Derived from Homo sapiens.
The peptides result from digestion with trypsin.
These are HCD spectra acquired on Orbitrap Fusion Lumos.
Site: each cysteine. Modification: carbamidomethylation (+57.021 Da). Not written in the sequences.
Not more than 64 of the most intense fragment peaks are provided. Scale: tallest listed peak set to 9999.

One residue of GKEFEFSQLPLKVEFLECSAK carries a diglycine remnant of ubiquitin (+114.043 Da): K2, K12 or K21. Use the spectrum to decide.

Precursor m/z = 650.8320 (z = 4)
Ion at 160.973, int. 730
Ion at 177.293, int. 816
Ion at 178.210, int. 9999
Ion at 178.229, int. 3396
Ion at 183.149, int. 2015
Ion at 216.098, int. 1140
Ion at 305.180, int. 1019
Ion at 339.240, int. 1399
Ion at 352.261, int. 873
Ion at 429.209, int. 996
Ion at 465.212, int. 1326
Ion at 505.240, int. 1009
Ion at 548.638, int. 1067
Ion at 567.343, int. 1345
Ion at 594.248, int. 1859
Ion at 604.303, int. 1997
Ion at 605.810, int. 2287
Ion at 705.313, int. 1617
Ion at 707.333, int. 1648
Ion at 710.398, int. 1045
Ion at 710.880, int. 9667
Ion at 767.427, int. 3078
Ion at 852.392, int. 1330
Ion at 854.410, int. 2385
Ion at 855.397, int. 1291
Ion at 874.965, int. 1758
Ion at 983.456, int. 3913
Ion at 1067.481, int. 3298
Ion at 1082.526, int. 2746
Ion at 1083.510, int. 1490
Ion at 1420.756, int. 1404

The modification resides on K2; written in full, GK[+114.0429]EFEFSQLPLKVEFLECSAK. y12++ at 710.880, y13++ at 767.427 and b8 at 1067.481 can be explained by K2 but not by K12. When tested against y12++ at 710.880, y8 at 983.456 and b8 at 1067.481, the placement at K2 holds and the placement at K21 does not.

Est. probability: 99%
Interpreted peaks:
* 710.880 = y12++
* 983.456 = y8
* 1067.481 = b8
* 767.427 = y13++
* 1082.526 = y9
* 854.410 = y7
* 605.810 = y10++
* 594.248 = y5
* 874.965 = y15++
* 707.333 = y6
* 705.313 = b5
* 1420.756 = y12
* 339.240 = int PLK
* 852.392 = b6
* 465.212 = y4
* 216.098 = int SQ
* 305.180 = y3
* 429.209 = b3